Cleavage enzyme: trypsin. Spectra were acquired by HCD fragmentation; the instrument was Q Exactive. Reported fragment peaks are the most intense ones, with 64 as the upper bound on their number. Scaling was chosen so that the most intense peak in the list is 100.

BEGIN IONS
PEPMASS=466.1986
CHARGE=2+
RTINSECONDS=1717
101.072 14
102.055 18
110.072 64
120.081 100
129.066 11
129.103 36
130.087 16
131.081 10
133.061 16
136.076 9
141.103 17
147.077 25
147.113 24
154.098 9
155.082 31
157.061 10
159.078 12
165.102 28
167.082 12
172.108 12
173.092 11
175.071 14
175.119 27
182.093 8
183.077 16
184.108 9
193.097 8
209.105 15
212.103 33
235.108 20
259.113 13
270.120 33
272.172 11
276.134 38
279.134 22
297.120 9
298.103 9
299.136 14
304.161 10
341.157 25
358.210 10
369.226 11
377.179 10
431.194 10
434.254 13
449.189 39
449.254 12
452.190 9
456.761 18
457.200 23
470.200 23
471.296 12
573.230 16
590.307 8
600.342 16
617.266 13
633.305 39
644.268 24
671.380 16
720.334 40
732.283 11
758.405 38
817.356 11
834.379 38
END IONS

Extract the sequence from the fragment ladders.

The precursor at m/z 466.1986, charge 2+, has a neutral mass of 930.383 Da.

With water plus a proton (19.018) as the starting point, the y ladder from the C-terminus reads:
y1 133.061: +114.043 = N
y2 270.120: +137.059 = H
y3 341.157: +71.037 = A
y4 470.200: +129.043 = E
y5 617.266: +147.066 = F
Taking the last y ion from MH+ leaves 314.12 = maybe Q + W; order not shown

These singly charged ions give only part of the sequence: [gap 314.12]FEAHN.

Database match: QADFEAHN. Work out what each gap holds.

QAD weighs 314.123, for the gap of 314.12.
Peptide mass: 930.383 Da (calculated).

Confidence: 0.99
Interpreted peaks: 120.081 -> immonium F, 110.072 -> immonium H, 270.120 -> y2, 341.157 -> y3, 644.268 -> b6-H2O, 470.200 -> y4, 102.055 -> immonium E, 573.230 -> b5-H2O, 183.077 -> b2-NH3, 133.061 -> y1, 101.072 -> a1, 617.266 -> y5, 172.108 -> a2, 297.120 -> b3-H2O, 298.103 -> b3-NH3, 452.190 -> y4-H2O, 182.093 -> b2-H2O